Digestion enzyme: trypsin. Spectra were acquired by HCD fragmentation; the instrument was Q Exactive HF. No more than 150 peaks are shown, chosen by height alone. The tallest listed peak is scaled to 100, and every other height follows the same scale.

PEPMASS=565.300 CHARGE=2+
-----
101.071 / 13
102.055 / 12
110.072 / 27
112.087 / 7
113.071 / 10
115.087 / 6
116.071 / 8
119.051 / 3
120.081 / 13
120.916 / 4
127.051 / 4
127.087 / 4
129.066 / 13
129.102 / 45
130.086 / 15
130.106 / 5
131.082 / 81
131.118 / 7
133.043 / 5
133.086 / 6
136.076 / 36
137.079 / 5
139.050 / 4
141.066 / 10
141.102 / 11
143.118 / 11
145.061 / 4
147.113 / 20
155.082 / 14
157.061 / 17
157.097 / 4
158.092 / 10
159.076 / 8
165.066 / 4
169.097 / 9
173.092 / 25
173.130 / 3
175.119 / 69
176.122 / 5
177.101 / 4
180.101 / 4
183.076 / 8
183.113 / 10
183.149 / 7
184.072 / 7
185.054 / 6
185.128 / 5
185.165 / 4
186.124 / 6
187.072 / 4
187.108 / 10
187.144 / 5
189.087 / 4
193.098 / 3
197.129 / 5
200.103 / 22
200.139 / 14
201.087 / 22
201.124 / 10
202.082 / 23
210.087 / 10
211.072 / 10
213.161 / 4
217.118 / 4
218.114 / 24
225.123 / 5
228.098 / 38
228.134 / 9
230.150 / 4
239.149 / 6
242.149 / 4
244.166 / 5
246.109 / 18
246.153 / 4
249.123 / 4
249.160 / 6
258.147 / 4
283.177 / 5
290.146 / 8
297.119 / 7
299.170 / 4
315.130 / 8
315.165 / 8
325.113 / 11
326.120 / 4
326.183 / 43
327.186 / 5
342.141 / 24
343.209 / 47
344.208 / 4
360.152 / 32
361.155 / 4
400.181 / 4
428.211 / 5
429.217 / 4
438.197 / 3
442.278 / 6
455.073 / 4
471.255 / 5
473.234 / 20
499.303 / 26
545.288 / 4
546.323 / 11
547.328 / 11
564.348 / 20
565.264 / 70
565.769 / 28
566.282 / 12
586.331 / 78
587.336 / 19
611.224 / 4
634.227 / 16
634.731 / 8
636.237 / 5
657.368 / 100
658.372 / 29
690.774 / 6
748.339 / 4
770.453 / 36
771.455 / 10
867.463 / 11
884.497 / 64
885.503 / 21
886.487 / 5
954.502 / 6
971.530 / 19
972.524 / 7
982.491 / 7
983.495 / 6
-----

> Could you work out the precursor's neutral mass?
(m/z − 1.00728) × 2 = 1128.585 Da.

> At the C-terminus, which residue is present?
R, that is, arginine.

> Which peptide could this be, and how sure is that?
[+57.0215]-TSNLASGVPAR - 85%

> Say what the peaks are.
112.087 → imm. R-NH3
127.051 → int. SG-H2O
129.102 → int. GV-CO
130.106 → int. GV-CO+i
131.082 → a1
141.102 → int. PA-CO
145.061 → int. SG
157.097 → int. GV
158.092 → y1-NH3
159.076 → b1
169.097 → int. PA
175.119 → y1
176.122 → y1+i
184.072 → int. SN-H2O
185.128 → int. LA
197.129 → int. VP
200.139 → int. NL-CO
202.082 → int. SN
218.114 → a2
228.098 → b2-H2O
228.134 → int. NL
246.109 → b2
246.153 → y2
299.170 → int. NLA
315.165 → int. SNL
326.183 → y3-NH3
327.186 → y3-NH3+i
342.141 → b3-H2O
343.209 → y3
360.152 → b3
361.155 → b3+i
442.278 → y4
473.234 → b4
499.303 → y5
586.331 → y6
587.336 → y6+i
657.368 → y7
658.372 → y7+i
770.453 → y8
771.455 → y8+i
867.463 → y9-NH3
884.497 → y9
885.503 → y9+i
954.502 → y10-NH3
971.530 → y10

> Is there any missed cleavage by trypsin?
Zero missed sites.

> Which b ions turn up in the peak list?
b1, b2, b3 and b4.

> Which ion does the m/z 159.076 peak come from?
mz=159.076; ion=b1; description=the first residue (T), charge 1+

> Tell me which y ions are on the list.
y1, y2, y3, y4, y5, y6, y7, y8, y9 and y10.